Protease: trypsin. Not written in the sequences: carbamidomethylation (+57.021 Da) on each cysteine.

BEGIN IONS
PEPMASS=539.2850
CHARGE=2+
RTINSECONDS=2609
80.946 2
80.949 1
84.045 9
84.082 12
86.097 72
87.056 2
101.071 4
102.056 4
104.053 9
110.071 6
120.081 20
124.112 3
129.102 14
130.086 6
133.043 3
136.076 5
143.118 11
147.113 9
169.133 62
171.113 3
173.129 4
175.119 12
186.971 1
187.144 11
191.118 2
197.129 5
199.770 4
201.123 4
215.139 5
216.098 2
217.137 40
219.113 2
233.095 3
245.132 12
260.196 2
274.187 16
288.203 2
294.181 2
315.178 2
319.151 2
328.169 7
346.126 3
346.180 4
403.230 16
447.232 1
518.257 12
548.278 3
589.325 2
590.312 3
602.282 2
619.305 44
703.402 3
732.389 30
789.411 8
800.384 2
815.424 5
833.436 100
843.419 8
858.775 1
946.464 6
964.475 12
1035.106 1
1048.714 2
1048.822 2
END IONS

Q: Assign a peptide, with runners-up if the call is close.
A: LMTLTDEVR
P(correct): 99%
Not ruled out: none

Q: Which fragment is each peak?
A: 84.045 = Imm-E-H2O | 86.097 = Imm-L/I | 102.056 = Imm-E | 104.053 = Imm-M | 175.119 = y1 | 187.144 = int. TL-CO | 197.129 = int. TL-H2O | 215.139 = int. TL | 217.137 = a2 | 233.095 = int. MT | 245.132 = b2 | 274.187 = y2 | 328.169 = b3-H2O | 346.126 = int. TDE | 346.180 = b3 | 403.230 = y3 | 518.257 = y4 | 602.282 = y5-NH3 | 619.305 = y5 | 732.389 = y6 | 815.424 = y7-H2O | 833.436 = y7 | 946.464 = y8-H2O | 964.475 = y8